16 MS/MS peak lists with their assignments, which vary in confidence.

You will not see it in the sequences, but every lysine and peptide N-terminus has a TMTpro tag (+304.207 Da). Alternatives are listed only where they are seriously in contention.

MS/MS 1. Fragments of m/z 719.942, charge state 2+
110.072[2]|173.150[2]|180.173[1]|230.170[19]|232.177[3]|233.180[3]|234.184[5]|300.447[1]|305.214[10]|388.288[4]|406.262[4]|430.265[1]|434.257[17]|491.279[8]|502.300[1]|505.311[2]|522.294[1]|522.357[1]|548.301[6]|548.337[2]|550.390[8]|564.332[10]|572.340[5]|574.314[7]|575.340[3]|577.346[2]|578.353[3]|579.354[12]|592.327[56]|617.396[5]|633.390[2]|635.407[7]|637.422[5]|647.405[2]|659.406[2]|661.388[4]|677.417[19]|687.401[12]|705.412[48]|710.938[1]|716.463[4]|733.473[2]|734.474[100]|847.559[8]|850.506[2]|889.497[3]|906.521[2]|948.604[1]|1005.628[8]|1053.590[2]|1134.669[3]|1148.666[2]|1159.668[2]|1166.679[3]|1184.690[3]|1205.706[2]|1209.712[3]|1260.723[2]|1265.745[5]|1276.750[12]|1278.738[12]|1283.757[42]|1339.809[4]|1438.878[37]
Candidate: EGTIPSKV
ID confidence: high, 99%
PTMs: only the fixed ones | Calculated monoisotopic mass: 1437.8688 Da | Bond coverage: 6 of 7
Labelled peaks:
  305.214 cleaved tag
  406.262 a(1)
  434.257 b(1)
  491.279 b(2)
  550.390 y(2)
  564.332 a(3)
  574.314 b(3)-H2O
  592.327 b(3)
  617.396 int(PSK)
  637.422 y(3)
  677.417 a(4)
  687.401 b(4)-H2O
  705.412 b(4)
  710.938 prec-H2O^2+
  716.463 y(4)-H2O
  734.474 y(4)
  847.559 y(5)
  889.497 b(6)
  948.604 y(6)
  1005.628 y(7)
  1438.878 prec

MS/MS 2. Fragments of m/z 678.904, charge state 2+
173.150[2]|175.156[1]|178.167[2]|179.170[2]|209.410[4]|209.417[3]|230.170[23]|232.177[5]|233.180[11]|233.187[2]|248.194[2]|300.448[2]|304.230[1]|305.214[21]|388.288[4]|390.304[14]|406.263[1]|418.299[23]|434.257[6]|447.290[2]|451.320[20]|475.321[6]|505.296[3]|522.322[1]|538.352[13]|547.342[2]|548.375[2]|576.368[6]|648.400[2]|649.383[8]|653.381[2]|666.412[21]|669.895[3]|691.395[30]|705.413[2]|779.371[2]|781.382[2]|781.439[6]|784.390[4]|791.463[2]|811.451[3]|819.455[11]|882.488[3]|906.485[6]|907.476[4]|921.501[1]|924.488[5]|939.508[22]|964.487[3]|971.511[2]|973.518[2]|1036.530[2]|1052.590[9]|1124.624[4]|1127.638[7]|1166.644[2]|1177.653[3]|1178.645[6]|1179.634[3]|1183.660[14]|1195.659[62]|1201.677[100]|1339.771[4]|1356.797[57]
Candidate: LGTDQSK
ID confidence: high, 99%
PTMs: only the fixed ones | Calculated monoisotopic mass: 1355.7906 Da | Bond coverage: 6 of 6
Labelled peaks:
  305.214 cleaved tag
  390.304 a(1)
  418.299 b(1)
  451.320 y(1)
  475.321 b(2)
  538.352 y(2)
  548.375 a(3)
  576.368 b(3)
  648.400 y(3)-H2O
  649.383 y(3)-NH3
  666.412 y(3)
  669.895 prec-H2O^2+
  691.395 b(4)
  781.439 y(4)
  791.463 a(5)
  819.455 b(5)
  882.488 y(5)
  906.485 b(6)
  921.501 y(6)-H2O
  939.508 y(6)
  1356.797 prec

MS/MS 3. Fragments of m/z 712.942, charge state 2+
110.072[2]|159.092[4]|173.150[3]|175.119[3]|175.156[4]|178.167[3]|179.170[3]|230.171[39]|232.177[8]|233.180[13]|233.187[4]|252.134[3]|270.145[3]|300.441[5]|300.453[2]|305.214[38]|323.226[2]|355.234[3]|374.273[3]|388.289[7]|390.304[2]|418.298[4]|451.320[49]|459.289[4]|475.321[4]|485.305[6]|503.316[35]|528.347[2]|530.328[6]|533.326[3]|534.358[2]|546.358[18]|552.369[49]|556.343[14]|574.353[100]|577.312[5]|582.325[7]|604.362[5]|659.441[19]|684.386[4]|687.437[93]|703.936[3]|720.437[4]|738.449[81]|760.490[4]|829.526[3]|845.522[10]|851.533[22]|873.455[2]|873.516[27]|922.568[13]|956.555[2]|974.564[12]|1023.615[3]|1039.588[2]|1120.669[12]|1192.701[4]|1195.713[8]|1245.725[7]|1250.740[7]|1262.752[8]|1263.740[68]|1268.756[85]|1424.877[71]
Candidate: PTAIWTK
ID confidence: high, 99%
PTMs: only the fixed ones | Calculated monoisotopic mass: 1423.8684 Da | Bond coverage: 6 of 6
Labelled peaks:
  159.092 immonium W
  305.214 cleaved tag
  374.273 a(1)
  451.320 y(1)
  475.321 a(2)
  485.305 b(2)-H2O
  503.316 b(2)
  534.358 y(2)-H2O
  546.358 a(3)
  552.369 y(2)
  556.343 b(3)-H2O
  574.353 b(3)
  659.441 a(4)
  687.437 b(4)
  703.936 prec-H2O^2+
  720.437 y(3)-H2O
  738.449 y(3)
  845.522 a(5)
  851.533 y(4)
  873.516 b(5)
  922.568 y(5)
  956.555 b(6)-H2O
  974.564 b(6)
  1023.615 y(6)
  1424.877 prec

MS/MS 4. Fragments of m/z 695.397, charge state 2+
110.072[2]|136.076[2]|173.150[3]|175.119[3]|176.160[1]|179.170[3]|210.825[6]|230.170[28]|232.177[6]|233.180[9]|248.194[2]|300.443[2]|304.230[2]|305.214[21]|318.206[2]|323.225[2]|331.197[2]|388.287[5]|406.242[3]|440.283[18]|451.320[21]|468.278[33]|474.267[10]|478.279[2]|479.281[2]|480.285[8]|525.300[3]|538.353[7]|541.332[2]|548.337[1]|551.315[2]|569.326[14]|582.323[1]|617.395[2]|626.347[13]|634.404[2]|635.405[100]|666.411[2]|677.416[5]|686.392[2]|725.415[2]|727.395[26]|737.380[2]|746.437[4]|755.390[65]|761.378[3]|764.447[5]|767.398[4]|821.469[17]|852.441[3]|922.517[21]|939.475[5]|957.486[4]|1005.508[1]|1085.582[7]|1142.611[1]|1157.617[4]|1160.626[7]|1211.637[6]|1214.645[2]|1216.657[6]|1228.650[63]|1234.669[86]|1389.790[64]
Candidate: YTGEPSK
ID confidence: high, 99%
PTMs: only the fixed ones | Calculated monoisotopic mass: 1388.7797 Da | Bond coverage: 6 of 6
Labelled peaks:
  136.076 immonium Y
  305.214 cleaved tag
  440.283 a(1)
  451.320 y(1)
  468.278 b(1)
  538.353 y(2)
  541.332 a(2)
  551.315 b(2)-H2O
  569.326 b(2)
  617.395 y(3)-H2O
  626.347 b(3)
  635.405 y(3)
  686.392 prec-H2O^2+
  727.395 a(4)
  737.380 b(4)-H2O
  746.437 y(4)-H2O
  755.390 b(4)
  764.447 y(4)
  821.469 y(5)
  852.441 b(5)
  922.517 y(6)
  939.475 b(6)
  1389.790 prec

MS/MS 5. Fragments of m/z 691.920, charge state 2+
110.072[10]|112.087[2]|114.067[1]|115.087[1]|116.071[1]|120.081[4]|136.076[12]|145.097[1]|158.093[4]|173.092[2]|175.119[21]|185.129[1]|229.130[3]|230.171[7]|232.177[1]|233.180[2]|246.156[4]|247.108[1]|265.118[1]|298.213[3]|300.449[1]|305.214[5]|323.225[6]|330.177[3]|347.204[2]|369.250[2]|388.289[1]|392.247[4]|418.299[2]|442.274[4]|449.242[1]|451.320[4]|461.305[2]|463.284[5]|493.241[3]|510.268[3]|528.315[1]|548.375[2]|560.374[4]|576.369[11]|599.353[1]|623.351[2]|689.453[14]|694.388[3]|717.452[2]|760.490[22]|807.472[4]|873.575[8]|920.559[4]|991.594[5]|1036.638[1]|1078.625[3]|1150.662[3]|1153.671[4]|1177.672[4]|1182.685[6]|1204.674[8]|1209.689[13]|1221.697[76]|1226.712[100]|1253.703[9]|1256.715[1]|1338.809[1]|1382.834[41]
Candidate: SALLALYTAR
ID confidence: high, 99%
PTMs: only the fixed ones | Calculated monoisotopic mass: 1381.8254 Da | Bond coverage: 9 of 9
Labelled peaks:
  112.087 immonium R-NH3
  136.076 immonium Y
  158.093 y(1)-NH3
  175.119 y(1)
  229.130 y(2)-NH3
  246.156 y(2)
  298.213 int(ALL)
  305.214 cleaved tag
  330.177 y(3)-NH3
  347.204 y(3)
  369.250 int(ALLA)
  392.247 b(1)
  449.242 int(ALYT)
  463.284 b(2)
  493.241 y(4)-NH3
  510.268 y(4)
  548.375 a(3)
  576.369 b(3)
  623.351 y(5)
  689.453 b(4)
  694.388 y(6)
  760.490 b(5)
  807.472 y(7)
  873.575 b(6)
  920.559 y(8)
  991.594 y(9)
  1036.638 b(7)
  1382.834 prec

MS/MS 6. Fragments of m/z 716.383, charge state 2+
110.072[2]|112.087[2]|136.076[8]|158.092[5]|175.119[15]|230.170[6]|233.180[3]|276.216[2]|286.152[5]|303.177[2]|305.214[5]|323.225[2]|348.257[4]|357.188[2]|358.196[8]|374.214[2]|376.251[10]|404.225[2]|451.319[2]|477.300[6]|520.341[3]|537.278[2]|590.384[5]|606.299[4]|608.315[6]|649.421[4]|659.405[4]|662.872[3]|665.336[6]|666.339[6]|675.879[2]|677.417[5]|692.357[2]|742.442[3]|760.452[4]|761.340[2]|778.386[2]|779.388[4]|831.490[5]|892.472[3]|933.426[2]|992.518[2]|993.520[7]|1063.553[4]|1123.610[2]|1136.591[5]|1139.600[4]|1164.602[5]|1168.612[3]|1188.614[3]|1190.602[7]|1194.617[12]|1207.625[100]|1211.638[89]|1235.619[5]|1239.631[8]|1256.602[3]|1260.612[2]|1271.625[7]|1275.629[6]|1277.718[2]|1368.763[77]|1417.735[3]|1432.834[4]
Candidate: ATLSM[Oxidation]AYAGAR
ID confidence: high, 99%
PTMs: oxidation on M5 | Calculated monoisotopic mass: 1430.7512 Da | Bond coverage: 9 of 10
Labelled peaks:
  112.087 immonium R-NH3
  136.076 immonium Y
  158.092 y(1)-NH3
  175.119 y(1)
  286.152 y(3)-NH3
  303.177 y(3)
  305.214 cleaved tag
  348.257 a(1)
  357.188 y(4)-NH3
  374.214 y(4)
  376.251 b(1)
  477.300 b(2)
  537.278 y(5)
  590.384 b(3)
  608.315 y(6)
  649.421 a(4)
  659.405 b(4)-H2O
  677.417 b(4)
  760.452 b(5)-CH4SO
  778.386 y(8)-CH4SO
  831.490 b(6)-CH4SO
  992.518 y(10)-CH4SO
  1239.631 b(10)-H2O

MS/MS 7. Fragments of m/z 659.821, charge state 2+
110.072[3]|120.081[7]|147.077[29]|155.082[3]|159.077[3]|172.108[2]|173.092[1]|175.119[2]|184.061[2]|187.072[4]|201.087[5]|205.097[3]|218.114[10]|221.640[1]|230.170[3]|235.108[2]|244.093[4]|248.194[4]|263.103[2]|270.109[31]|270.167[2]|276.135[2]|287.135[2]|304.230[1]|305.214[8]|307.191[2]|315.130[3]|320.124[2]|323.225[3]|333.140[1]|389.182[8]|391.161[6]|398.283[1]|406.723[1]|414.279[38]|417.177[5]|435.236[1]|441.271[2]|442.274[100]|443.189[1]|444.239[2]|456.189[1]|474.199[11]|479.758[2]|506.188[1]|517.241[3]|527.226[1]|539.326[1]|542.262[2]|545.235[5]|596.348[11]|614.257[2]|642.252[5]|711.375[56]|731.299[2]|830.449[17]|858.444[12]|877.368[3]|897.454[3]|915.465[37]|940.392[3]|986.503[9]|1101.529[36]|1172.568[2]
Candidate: HPGDFGADAQ
ID confidence: high, 99%
PTMs: only the fixed ones | Calculated monoisotopic mass: 1317.6274 Da | Bond coverage: 9 of 9
Labelled peaks:
  110.072 immonium H
  120.081 immonium F
  147.077 y(1)
  155.082 int(PG)
  159.077 int(AD-CO)
  187.072 int(AD)
  201.087 y(2)-NH3
  205.097 int(FG)
  218.114 y(2)
  235.108 int(DF-CO)
  244.093 int(GAD)
  263.103 int(DF)
  270.109 int(PGD)
  276.135 int(FGA)
  305.214 cleaved tag
  315.130 y(3)-H2O
  320.124 int(GDF)
  333.140 y(3)
  391.161 int(DFGA)
  414.279 a(1)
  417.177 int(PGDF)
  442.274 b(1)
  443.189 y(5)-H2O
  474.199 int(PGDFG)
  539.326 b(2)
  542.262 b(8)-H2O^2+
  545.235 int(PGDFGA)
  596.348 b(3)
  711.375 b(4)
  830.449 a(5)
  858.444 b(5)
  877.368 y(9)
  897.454 b(6)-H2O
  915.465 b(6)
  986.503 b(7)
  1101.529 b(8)
  1172.568 b(9)

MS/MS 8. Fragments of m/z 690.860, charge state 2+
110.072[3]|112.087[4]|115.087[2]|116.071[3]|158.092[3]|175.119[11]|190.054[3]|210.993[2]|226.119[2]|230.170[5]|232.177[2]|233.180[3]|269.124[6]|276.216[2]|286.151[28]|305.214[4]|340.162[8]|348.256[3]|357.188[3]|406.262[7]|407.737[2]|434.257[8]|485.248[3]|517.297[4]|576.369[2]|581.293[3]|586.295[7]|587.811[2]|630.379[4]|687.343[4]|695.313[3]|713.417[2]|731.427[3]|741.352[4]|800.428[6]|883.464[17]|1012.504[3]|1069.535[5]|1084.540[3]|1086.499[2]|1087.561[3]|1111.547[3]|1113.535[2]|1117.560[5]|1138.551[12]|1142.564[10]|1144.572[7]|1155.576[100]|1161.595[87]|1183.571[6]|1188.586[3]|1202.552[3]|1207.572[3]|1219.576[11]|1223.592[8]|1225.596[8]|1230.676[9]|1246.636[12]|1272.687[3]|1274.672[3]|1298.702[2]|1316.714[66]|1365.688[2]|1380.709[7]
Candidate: EM[Oxidation]LTTQAE[Dehydrated]R
ID confidence: fairly high, 90%
PTMs: oxidation on M2 and dehydration on E8 | Calculated monoisotopic mass: 1379.7040 Da | Bond coverage: 8 of 8
Labelled peaks:
  112.087 immonium R-NH3
  158.092 y(1)-NH3
  175.119 y(1)
  269.124 y(2)-NH3
  286.151 y(2)
  305.214 cleaved tag
  340.162 y(3)-NH3
  357.188 y(3)
  406.262 a(1)
  434.257 b(1)
  485.248 y(4)
  517.297 b(2)-CH4SO
  581.293 b(2)
  586.295 y(5)
  630.379 b(3)-CH4SO
  687.343 y(6)
  731.427 b(4)-CH4SO
  800.428 y(7)
  883.464 y(8)-CH4SO
  1188.586 b(8)-H2O
  1380.709 prec

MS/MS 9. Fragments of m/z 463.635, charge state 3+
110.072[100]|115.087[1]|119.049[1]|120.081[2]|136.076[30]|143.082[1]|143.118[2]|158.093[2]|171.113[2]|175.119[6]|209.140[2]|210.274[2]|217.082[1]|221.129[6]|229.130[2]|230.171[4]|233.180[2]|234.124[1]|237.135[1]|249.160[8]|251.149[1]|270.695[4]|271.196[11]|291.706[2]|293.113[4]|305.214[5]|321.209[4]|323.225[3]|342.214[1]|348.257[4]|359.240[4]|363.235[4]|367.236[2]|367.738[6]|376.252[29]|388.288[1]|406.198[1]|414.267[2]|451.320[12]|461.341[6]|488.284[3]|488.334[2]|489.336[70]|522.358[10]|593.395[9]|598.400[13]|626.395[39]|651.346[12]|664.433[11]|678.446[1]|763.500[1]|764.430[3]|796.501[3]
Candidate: ALHVAAAK
ID confidence: high, 99%
PTMs: only the fixed ones | Calculated monoisotopic mass: 1387.8797 Da | Bond coverage: 7 of 7
Labelled peaks:
  110.072 immonium H
  115.087 int(AA-CO)
  143.082 int(AA)
  143.118 int(VA-CO)
  171.113 int(VA)
  209.140 int(HV-CO)
  237.135 int(HV)
  251.149 int(LH)
  305.214 cleaved tag
  348.257 a(1)
  363.235 b(4)^2+
  376.252 b(1)
  451.320 y(1)
  461.341 a(2)
  489.336 b(2)
  522.358 y(2)
  593.395 y(3)
  598.400 a(3)
  626.395 b(3)
  664.433 y(4)
  763.500 y(5)
  796.501 b(5)

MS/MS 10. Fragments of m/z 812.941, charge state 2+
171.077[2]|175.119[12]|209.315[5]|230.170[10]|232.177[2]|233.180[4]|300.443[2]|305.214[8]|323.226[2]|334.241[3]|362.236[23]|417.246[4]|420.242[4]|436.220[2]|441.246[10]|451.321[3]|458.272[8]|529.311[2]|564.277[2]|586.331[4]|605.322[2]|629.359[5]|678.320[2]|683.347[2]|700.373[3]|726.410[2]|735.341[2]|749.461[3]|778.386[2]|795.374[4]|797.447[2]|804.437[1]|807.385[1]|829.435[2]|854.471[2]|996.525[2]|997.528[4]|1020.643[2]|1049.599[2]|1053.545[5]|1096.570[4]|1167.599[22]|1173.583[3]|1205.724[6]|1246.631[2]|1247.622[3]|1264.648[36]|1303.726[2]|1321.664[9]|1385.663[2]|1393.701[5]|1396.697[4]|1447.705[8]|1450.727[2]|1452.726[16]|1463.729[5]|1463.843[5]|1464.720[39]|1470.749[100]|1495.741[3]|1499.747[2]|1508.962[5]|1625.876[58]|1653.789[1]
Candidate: unknown

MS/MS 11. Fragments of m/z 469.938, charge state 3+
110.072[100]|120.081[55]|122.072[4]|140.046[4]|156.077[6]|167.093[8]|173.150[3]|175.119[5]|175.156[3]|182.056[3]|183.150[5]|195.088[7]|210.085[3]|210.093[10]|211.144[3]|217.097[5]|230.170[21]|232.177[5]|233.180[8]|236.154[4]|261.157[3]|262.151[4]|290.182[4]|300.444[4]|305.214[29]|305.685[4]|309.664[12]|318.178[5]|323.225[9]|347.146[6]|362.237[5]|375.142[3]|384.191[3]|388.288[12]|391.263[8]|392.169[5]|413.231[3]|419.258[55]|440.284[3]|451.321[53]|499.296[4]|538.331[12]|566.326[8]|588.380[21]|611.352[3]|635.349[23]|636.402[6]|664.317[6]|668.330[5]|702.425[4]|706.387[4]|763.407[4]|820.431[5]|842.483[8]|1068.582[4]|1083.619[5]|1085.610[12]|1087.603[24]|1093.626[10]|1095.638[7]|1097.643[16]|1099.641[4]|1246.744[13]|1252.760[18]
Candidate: NFS[Dehydrated]AGGHK
ID confidence: fairly high, 90%
PTMs: dehydration on S3 | Calculated monoisotopic mass: 1406.7916 Da | Bond coverage: 7 of 7
Labelled peaks:
  110.072 immonium H
  120.081 immonium F
  167.093 int(GH-CO)
  195.088 int(GH)
  217.097 int(FS[Dehydrated])
  305.214 cleaved tag
  391.263 a(1)
  413.231 y(6)-NH3^2+
  419.258 b(1)
  451.321 y(1)
  538.331 a(2)
  566.326 b(2)
  588.380 y(2)
  635.349 b(3)
  702.425 y(4)
  706.387 b(4)
  763.407 b(5)
  820.431 b(6)
  842.483 y(6)

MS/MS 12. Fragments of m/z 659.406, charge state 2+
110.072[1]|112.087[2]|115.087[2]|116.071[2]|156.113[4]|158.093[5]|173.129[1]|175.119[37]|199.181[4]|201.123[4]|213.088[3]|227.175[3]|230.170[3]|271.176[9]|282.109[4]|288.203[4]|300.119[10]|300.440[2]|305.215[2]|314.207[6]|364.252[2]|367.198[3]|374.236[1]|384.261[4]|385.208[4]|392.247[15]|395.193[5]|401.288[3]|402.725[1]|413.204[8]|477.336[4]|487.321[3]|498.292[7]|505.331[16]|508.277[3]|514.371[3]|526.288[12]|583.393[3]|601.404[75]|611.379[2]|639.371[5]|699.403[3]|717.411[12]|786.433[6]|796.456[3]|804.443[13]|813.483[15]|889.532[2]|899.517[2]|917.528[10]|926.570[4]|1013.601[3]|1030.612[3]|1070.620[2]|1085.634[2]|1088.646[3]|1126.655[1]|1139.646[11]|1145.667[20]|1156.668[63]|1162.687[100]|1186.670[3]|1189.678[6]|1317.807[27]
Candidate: SIPDSLLIR
ID confidence: high, 99%
PTMs: only the fixed ones | Calculated monoisotopic mass: 1316.7988 Da | Bond coverage: 7 of 8
Labelled peaks:
  112.087 immonium R-NH3
  158.093 y(1)-NH3
  173.129 int(SL-CO)
  175.119 y(1)
  199.181 int(LL-CO)
  201.123 int(SL)
  213.088 int(PD)
  227.175 int(LL)
  271.176 y(2)-NH3
  282.109 int(PDS-H2O)
  288.203 y(2)
  300.119 int(PDS)
  305.215 cleaved tag
  314.207 int(SLL)
  364.252 a(1)
  384.261 y(3)-NH3
  392.247 b(1)
  401.288 y(3)
  413.204 int(IPDS)
  477.336 a(2)
  487.321 b(2)-H2O
  505.331 b(2)
  514.371 y(4)
  526.288 int(PDSLL)
  583.393 y(5)-H2O
  601.404 y(5)
  639.371 int(PDSLLI)
  699.403 b(4)-H2O
  717.411 b(4)
  786.433 b(5)-H2O
  796.456 y(7)-NH3
  804.443 b(5)
  813.483 y(7)
  889.532 a(6)
  899.517 b(6)-H2O
  917.528 b(6)
  926.570 y(8)
  1030.612 b(7)
  1317.807 prec

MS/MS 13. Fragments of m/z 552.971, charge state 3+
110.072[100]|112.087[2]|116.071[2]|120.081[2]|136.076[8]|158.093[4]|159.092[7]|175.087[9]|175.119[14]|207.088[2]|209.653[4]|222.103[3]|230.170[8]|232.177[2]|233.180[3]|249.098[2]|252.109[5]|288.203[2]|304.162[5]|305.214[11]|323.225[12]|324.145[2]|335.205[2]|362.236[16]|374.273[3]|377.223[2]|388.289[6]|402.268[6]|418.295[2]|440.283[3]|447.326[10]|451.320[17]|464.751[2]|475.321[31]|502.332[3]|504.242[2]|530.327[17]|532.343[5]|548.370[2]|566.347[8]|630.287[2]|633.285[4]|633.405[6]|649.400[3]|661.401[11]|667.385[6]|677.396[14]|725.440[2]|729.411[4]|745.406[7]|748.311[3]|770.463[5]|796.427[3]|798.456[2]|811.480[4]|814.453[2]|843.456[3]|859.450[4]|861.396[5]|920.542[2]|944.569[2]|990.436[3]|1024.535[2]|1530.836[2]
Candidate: GIW[Oxidation]HNYDK
ID confidence: medium, 70%
Also possible: GIWH[Oxidation]NYDK (very low, 5%)
These differ only in where the modification sits.
Labelled peaks under the best match:
  110.072 immonium H
  136.076 immonium Y
  159.092 immonium W
  252.109 int(HN)
  305.214 cleaved tag
  362.236 b(1)
  447.326 a(2)
  451.320 y(1)
  464.751 b(5)^2+
  475.321 b(2)
  566.347 y(2)
  649.400 a(3)
  677.396 b(3)
  729.411 y(3)
  814.453 b(4)
  843.456 y(4)

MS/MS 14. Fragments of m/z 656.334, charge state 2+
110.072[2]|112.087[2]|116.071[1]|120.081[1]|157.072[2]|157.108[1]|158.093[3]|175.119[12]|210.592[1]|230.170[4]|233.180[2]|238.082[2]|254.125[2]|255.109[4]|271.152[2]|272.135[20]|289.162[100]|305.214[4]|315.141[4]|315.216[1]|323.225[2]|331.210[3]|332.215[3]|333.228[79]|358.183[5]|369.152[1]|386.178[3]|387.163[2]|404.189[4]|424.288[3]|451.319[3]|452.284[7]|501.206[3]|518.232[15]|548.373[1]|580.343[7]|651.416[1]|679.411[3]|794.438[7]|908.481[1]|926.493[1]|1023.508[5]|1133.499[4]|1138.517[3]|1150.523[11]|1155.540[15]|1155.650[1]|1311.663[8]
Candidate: FQVDNN[Deamidated]NR
ID confidence: high, 99%
PTMs: deamidation on N6 | Calculated monoisotopic mass: 1310.6540 Da | Bond coverage: 7 of 7
Labelled peaks:
  112.087 immonium R-NH3
  120.081 immonium F
  157.108 y(1)-H2O
  158.093 y(1)-NH3
  175.119 y(1)
  271.152 y(2)-H2O
  272.135 y(2)-NH3
  289.162 y(2)
  305.214 cleaved tag
  386.178 y(3)-H2O
  387.163 y(3)-NH3
  404.189 y(3)
  424.288 a(1)
  452.284 b(1)
  501.206 y(4)-NH3
  518.232 y(4)
  580.343 b(2)
  651.416 a(3)
  679.411 b(3)
  794.438 b(4)
  908.481 b(5)
  1023.508 b(6)
  1311.663 prec

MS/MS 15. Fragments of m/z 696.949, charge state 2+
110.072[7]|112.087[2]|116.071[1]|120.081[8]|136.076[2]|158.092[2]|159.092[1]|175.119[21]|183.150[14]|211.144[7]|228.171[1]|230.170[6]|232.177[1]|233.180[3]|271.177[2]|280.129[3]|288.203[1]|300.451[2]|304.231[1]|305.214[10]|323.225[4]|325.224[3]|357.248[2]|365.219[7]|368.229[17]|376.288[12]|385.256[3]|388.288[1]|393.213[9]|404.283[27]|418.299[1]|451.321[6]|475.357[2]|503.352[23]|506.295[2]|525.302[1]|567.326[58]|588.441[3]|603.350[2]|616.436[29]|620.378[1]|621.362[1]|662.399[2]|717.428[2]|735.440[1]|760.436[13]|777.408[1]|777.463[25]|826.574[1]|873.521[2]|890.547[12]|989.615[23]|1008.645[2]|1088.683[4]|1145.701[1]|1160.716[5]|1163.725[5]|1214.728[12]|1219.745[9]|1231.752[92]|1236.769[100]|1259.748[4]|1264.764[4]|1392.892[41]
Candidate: VVLPIE[Dehydrated]APIR
ID confidence: fairly high, 90%
PTMs: dehydration on E6 | Calculated monoisotopic mass: 1391.8825 Da | Bond coverage: 7 of 9
Labelled peaks:
  112.087 immonium R-NH3
  158.092 y(1)-NH3
  175.119 y(1)
  183.150 int(LP-CO)
  211.144 int(LP)
  271.177 y(2)-NH3
  280.129 int(E[Dehydrated]AP)
  288.203 y(2)
  305.214 cleaved tag
  368.229 y(3)-NH3
  376.288 a(1)
  385.256 y(3)
  393.213 int(PIE[Dehydrated]A)
  404.283 b(1)
  475.357 a(2)
  503.352 b(2)
  567.326 y(5)
  588.441 a(3)
  603.350 int(PIE[Dehydrated]API)
  616.436 b(3)
  662.399 y(6)-H2O
  760.436 y(7)-NH3
  777.463 y(7)
  826.574 b(5)
  873.521 y(8)-NH3
  890.547 y(8)
  989.615 y(9)
  1008.645 b(7)
  1392.892 prec

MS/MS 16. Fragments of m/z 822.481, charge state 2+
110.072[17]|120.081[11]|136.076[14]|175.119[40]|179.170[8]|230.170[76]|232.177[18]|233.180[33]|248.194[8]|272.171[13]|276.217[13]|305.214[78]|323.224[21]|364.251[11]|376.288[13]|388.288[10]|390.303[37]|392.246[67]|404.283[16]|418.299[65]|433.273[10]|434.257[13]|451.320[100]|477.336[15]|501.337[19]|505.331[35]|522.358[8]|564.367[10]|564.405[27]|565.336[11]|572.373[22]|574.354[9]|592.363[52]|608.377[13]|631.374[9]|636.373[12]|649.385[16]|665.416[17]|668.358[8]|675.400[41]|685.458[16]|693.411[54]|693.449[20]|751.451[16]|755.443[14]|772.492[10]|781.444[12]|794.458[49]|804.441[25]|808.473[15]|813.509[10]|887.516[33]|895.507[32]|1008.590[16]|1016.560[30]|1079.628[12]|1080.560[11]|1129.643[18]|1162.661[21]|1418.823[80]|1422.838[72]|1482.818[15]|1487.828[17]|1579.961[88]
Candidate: LM[Oxidation]ALSN[Deamidated]EIK
ID confidence: high, 99%
PTMs: oxidation on M2 and deamidation on N6 | Calculated monoisotopic mass: 1642.9461 Da | Bond coverage: 8 of 8
Labelled peaks:
  305.214 cleaved tag
  390.303 a(1)
  418.299 b(1)
  451.320 y(1)
  501.337 b(2)-CH4SO
  564.405 y(2)
  565.336 b(2)
  572.373 b(3)-CH4SO
  608.377 a(3)
  636.373 b(3)
  685.458 b(4)-CH4SO
  693.449 y(3)
  772.492 b(5)-CH4SO
  808.473 y(4)
  887.516 b(6)-CH4SO
  895.507 y(5)
  1008.590 y(6)
  1016.560 b(7)-CH4SO
  1079.628 y(7)
  1080.560 b(7)
  1129.643 b(8)-CH4SO
  1162.661 y(8)-CH4SO

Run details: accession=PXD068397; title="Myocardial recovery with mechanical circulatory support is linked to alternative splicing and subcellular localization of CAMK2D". Biological source: Homo sapiens. Heart tissue reduced/alkylated (TCEP, chloroacetamide), SP3 Lys-C/trypsin digestion, TiO2 then Fe-NTA phosphopeptide enrichment, TMTpro labelling, high-pH reversed-phase fractionation into 12 fractions, nanoLC C18 on Q Exactive HF-X, DDA top15 HCD. The proteins underwent trypsin digestion. The instrument was Q Exactive HF-X. Peaks come from MaxQuant's processed lists, in which most multiply charged fragments are given as 1+.